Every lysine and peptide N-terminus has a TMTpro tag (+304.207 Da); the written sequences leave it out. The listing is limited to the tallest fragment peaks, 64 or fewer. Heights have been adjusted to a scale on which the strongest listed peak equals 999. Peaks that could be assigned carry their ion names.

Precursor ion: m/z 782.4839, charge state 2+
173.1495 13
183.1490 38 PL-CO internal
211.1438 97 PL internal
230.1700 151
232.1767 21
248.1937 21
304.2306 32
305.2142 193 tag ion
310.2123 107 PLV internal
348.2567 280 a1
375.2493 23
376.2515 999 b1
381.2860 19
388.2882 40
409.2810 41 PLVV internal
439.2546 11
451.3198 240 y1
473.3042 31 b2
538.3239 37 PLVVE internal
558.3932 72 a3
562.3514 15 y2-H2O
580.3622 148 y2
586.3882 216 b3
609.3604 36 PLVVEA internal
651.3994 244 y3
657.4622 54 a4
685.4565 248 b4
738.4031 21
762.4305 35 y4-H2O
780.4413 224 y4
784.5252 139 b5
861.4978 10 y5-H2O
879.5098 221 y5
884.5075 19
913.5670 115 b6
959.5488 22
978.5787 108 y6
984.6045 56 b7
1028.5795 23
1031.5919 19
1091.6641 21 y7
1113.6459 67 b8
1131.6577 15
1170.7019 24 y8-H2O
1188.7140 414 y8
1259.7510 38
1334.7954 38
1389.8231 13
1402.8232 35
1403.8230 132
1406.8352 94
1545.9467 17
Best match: APLVVEAEK (0.99)
Modifications: only the fixed ones; Elemental formula: C59[13C]14H124N12[15N]4O20; Calculated mass: 1562.9529 Da; Error: +0.2 ppm; Bonds covered: 8 of 8; From protein: Laminin subunit alpha-3 (Lama3, Q61789); Residues: 2133-2141; Organism: Mus musculus; Precursor neutral mass: 1562.953 Da

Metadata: Organism(s): Mus musculus. The sample: strain: C57BL/6J; genotype: wild type; mixed in run: ages 6, 15, 24 and 30 months. Protease: trypsin. Data were collected on Orbitrap Fusion Lumos.